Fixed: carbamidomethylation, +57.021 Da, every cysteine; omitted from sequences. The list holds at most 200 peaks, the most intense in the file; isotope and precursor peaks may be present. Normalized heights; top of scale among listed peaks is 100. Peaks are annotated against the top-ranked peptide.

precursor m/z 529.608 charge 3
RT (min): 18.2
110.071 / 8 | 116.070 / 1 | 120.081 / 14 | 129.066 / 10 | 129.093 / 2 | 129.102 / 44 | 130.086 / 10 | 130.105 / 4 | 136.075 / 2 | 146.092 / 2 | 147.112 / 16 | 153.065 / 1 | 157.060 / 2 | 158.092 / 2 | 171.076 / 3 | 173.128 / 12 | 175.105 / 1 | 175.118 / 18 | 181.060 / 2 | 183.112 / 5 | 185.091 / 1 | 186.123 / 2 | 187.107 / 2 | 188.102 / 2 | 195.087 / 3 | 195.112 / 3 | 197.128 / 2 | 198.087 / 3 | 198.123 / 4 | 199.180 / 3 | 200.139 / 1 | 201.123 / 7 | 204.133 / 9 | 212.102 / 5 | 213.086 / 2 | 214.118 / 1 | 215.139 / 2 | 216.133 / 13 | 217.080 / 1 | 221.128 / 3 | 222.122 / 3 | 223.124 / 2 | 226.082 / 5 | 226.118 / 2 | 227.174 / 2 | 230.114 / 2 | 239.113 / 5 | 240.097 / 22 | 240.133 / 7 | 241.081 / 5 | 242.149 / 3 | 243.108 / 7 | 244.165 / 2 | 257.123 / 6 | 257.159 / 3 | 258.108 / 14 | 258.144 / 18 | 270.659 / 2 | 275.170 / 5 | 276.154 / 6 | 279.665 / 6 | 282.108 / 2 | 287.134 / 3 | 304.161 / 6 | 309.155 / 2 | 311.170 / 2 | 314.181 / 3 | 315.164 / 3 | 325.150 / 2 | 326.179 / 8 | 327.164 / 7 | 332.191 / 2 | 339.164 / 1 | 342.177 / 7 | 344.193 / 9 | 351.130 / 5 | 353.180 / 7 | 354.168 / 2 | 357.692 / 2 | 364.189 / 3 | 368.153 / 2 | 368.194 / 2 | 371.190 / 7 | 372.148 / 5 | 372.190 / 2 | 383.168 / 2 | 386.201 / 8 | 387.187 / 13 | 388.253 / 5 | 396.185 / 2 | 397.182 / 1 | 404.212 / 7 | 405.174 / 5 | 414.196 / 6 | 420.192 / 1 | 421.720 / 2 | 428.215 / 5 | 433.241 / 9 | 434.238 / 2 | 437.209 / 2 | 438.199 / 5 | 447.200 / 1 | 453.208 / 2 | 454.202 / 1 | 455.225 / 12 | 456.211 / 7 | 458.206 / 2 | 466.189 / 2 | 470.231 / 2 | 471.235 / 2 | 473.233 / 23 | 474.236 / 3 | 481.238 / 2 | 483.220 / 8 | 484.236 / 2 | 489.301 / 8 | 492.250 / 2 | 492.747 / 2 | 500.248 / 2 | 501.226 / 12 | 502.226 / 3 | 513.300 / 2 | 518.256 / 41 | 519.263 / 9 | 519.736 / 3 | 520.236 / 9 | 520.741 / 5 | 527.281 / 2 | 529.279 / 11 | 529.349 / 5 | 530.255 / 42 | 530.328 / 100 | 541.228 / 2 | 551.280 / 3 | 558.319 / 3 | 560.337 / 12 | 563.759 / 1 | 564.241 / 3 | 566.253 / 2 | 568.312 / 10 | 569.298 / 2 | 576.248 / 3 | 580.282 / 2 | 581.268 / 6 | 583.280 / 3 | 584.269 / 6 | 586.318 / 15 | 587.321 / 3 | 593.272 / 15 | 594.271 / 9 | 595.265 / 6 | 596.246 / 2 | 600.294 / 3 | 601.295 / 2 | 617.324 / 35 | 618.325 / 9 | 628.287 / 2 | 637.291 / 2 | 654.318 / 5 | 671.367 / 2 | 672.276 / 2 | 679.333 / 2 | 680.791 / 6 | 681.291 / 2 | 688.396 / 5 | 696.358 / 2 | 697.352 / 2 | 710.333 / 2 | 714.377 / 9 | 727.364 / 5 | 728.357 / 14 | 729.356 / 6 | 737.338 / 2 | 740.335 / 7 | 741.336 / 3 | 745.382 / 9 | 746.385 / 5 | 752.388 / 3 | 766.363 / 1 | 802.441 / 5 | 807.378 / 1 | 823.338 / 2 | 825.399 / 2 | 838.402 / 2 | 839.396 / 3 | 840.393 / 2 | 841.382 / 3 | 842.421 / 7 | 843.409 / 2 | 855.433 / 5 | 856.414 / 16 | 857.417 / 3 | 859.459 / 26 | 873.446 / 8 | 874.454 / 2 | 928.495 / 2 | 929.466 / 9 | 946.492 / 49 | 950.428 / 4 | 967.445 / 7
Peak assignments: 129.102 y1-H2O+, 518.256 y4+, 617.324 y5+, 473.233 b4+, 258.144 y2-H2O+, 147.112 y1+, 856.414 y7-NH3+, 586.318 b5+, 728.357 y6-NH3+, 216.133 b2+, 387.187 y3-NH3+, 455.225 b4-H2O+, 501.226 y4-NH3+, 130.086 y1-NH3+, 568.312 b5-H2O+, 618.325 y5+ 13C, 714.377 b6+, 745.382 y6+, 519.263 y4+ 13C, 344.193 b3+, 873.446 y7+, 386.201 y3-H2O+, 326.179 b3-H2O+, 327.164 b3-NH3+, 842.421 b7+, 371.190 internal-QEI, 353.180 internal-QEI-H2O, 404.212 y3+, 456.211 b4-NH3+, 342.177 internal-QVN, 729.356 y6-NH3+ 13C, 276.154 y2+, 746.385 y6+ 13C, 855.433 y7-H2O+, 428.215 y7-H2O++, 372.148 internal-NQE, 727.364 y6-H2O+, 198.123 b2-H2O+, 130.105 y1-H2O+ 13C, 600.294 y5-NH3+, 857.417 y7-NH3+ 13C, 474.236 b4+ 13C, 587.321 b5+ 13C, 502.226 y4-NH3+ 13C, 364.189 y6-H2O++, 492.747 y8-NH3++, 372.190 internal-QEI 13C, 874.454 y7+ 13C, 492.250 y8-H2O++, 569.298 b5-NH3+, 421.720 b7++, 697.352 b6-NH3+, 500.248 y4-H2O+, 825.399 b7-NH3+, 601.295 y5-NH3+ 13C, 696.358 b6-H2O+, 357.692 b6++
Candidate sequences:
1) SKQEIQQQVNQEK - 99%
Modifications: none; Formula: C65H111N21O25; Calculated mass: 1585.8060 Da; Explained intensity: 39%; Backbone bonds with an ion: 11 of 12; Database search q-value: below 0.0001; Taxon: Mytilus edulis; Measured neutral mass: 1585.802 Da; Order not shown by the fragments: S1-K2

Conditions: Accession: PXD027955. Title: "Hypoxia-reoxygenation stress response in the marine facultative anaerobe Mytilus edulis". Biological source: Mytilus edulis. Conditions of this sample: material: digestive gland mitochondria; extract: phosphoprotein enrichment; treatment: normoxic control. Enzyme used for proteolysis: trypsin. Measured on Q Exactive.